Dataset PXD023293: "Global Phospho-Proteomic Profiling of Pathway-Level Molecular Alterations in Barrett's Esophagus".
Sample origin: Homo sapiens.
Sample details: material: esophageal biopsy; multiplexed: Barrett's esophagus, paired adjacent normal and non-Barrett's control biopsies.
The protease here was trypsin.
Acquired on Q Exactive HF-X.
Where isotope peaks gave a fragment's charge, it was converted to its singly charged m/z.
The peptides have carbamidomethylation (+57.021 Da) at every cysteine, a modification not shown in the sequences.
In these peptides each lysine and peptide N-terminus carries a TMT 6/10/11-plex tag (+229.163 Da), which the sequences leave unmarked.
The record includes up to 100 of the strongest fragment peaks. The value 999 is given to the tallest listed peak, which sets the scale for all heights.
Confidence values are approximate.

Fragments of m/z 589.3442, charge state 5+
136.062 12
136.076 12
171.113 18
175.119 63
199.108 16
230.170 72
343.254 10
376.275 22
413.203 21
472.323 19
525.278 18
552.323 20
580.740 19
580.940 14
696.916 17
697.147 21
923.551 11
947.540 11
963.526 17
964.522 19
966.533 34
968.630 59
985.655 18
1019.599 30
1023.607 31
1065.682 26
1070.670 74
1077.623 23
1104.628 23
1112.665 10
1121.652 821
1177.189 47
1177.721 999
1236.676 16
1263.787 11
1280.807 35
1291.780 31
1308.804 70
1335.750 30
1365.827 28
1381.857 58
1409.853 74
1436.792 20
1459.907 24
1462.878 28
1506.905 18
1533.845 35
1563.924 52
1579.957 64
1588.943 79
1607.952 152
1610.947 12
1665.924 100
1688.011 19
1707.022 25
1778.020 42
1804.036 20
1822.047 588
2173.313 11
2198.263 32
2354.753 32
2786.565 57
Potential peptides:
  KLERPPETPTVDPTVKYER: 98%
Molecular formula: C124[13C]12H223N30[15N]3O38
Monoisotopic mass: 2941.6845 Da
Mass error: +0.0 ppm
Intensity explained: 56%
Bonds covered: 9 of 18
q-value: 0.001
Ions assigned: 136.076 (imm. Y), 171.113 (int(TP-CO)), 175.119 (y1), 199.108 (int(TP)), 230.170 (whole tag), 413.203 (int(PTVD)), 552.323 (y7-H2O++), 696.916 (b8-NH3++), 923.551 (y5), 947.540 (int(PTVKYE)), 968.630 (b4-NH3), 985.655 (b4), 1065.682 (b5-NH3), 1104.628 (y7-NH3), 1121.652 (y7), 1236.676 (y8), 1280.807 (a7), 1291.780 (b7-NH3), 1308.804 (b7), 1335.750 (y9), 1381.857 (a8), 1409.853 (b8), 1436.792 (y10), 1506.905 (b9), 1533.845 (y11), 1579.957 (a10), 1607.952 (b10), 1707.022 (b11), 1804.036 (b12-H2O), 1822.047 (b12)